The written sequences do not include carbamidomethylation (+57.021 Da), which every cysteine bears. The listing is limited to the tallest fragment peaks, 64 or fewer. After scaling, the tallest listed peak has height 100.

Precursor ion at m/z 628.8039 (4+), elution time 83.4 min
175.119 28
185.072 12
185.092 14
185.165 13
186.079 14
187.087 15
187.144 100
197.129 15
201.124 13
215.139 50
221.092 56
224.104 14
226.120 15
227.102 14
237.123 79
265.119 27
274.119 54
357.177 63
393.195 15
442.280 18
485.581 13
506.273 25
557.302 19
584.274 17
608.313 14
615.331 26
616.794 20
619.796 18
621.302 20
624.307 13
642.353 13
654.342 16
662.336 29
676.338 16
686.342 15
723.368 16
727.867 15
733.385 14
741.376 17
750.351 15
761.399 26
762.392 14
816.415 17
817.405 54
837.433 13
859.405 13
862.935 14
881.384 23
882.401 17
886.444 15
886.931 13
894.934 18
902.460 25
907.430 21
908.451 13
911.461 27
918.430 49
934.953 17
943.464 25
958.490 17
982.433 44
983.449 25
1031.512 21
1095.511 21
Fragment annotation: none
Ranked matches: unidentified
Observed mass: 2511.186 Da

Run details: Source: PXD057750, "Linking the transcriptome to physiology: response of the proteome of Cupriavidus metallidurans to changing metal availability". organism=Cupriavidus metallidurans CH34. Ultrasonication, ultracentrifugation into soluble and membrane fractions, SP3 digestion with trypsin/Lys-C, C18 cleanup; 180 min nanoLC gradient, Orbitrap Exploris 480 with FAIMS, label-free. Sample details: medium: Tris-buffered mineral salt medium with sodium gluconate. Digestion of the proteins employed trypsin. Spectra from Orbitrap Exploris 480, fragmentation method HCD.